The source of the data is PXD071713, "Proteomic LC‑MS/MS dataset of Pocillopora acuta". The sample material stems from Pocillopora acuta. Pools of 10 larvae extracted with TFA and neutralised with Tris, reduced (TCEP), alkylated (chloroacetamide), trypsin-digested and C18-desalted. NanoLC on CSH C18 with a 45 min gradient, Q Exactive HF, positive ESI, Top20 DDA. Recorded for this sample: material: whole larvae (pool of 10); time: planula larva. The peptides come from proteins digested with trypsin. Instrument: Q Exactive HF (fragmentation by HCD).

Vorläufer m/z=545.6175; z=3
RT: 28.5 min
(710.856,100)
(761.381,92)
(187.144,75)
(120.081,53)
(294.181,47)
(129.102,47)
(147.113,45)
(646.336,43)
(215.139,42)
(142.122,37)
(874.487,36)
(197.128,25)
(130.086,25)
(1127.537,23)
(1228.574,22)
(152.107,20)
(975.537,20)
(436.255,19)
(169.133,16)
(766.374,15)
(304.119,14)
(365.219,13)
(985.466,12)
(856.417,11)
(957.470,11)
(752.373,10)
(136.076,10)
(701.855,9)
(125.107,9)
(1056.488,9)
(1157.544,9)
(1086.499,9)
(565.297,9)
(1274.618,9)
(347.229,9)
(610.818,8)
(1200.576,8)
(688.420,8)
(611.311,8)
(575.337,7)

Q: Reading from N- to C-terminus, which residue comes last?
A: K, lysine.

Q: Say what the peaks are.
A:
| m/z | ion |
|---|---|
| 710.856 | y12^2 |
| 761.381 | y13^2 |
| 187.144 | a2 |
| 120.081 | Imm-F |
| 294.181 | y2 |
| 129.102 | y1-H2O |
| 147.113 | y1 |
| 646.336 | y11^2 |
| 215.139 | b2 |
| 197.128 | b2-H2O |
| 130.086 | y1-NH3 |
| 436.255 | y4 |
| 365.219 | y3 |
| 957.470 | b8 |
| 752.373 | y13-H2O^2 |
| 701.855 | y12-H2O^2 |
| 565.297 | y5 |
| 610.818 | y10^2 |

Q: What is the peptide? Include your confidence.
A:
  LTEAQREEIEAAFK [very high, 99%]
Probable second peptide in the scan: LTGEIDITVK (2+), giving y3 347.229, y5 575.337, y6 688.420, y8 874.487, y9 975.537